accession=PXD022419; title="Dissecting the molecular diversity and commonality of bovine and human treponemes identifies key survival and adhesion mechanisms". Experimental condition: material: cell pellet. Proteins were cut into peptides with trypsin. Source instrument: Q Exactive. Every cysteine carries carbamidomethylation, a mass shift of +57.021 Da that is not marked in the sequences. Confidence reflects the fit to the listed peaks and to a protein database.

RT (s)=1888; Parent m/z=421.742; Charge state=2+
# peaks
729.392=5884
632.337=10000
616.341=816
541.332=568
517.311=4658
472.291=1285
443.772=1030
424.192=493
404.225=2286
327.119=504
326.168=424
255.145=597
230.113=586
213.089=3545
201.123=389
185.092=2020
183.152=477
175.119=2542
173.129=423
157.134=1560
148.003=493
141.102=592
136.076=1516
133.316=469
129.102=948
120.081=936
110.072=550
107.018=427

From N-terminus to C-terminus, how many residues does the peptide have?
Length: 7 residues.

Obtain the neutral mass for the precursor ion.
841.469 Da, found by subtracting 1.00728 from the m/z and multiplying the difference by 2.

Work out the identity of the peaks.
175.119 y(1) +R, 404.225 y(3) +TQ, 517.311 y(4) +I, 632.337 y(5) +D, 729.392 y(6) +P, 326.168 b(3) +IPD, 183.152 a(2), 185.092 PD-CO internal, 213.089 PD internal, 230.113 TQ internal

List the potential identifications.
IPDITQR (99%)